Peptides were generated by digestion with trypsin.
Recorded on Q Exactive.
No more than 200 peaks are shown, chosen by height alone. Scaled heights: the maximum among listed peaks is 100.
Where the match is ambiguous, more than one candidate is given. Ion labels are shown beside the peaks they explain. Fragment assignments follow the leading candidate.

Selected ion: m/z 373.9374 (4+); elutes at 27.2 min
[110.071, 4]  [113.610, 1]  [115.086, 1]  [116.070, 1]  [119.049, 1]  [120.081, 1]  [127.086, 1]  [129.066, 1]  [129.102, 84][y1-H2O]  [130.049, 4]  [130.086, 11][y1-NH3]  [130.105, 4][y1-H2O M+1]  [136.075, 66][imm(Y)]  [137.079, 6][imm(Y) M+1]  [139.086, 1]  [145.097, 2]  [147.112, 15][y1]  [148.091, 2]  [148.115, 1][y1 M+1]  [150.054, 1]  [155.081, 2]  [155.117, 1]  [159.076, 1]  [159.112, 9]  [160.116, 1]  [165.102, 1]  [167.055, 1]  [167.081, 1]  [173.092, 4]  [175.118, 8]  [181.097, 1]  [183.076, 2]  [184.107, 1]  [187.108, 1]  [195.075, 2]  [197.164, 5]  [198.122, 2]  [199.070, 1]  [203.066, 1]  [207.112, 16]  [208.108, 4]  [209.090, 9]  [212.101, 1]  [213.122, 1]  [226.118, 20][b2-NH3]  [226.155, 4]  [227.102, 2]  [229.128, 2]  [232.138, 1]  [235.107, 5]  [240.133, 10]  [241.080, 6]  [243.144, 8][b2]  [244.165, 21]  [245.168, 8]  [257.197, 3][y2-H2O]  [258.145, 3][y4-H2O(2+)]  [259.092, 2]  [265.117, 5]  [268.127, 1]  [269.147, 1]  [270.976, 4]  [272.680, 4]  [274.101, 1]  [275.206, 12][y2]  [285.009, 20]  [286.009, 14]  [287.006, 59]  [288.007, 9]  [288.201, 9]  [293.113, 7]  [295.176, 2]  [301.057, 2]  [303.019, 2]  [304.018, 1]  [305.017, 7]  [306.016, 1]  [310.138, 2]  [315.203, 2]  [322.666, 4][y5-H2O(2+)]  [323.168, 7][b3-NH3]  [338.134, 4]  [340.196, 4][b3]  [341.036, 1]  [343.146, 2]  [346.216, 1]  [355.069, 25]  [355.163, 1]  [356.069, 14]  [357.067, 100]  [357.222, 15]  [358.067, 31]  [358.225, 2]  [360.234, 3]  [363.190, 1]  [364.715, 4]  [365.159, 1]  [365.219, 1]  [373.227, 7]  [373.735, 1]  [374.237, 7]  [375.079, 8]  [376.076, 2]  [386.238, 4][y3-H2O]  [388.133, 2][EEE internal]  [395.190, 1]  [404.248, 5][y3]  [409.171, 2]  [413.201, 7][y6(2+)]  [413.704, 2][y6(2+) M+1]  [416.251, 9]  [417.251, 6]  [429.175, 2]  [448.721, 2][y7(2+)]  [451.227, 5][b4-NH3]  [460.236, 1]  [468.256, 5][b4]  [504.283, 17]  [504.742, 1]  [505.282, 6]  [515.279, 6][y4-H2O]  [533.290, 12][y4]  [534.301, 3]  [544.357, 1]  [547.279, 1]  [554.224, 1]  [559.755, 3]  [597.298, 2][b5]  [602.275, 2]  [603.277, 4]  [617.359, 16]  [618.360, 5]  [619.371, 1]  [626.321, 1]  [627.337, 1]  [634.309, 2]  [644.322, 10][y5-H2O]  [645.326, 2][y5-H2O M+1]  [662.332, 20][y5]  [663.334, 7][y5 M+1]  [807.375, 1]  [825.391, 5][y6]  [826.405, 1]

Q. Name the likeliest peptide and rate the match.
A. KNPQEAYEEEKK, 0.99

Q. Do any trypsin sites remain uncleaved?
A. 2, namely after K1 and K11.

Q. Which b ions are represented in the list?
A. b2, b3, b4 and b5.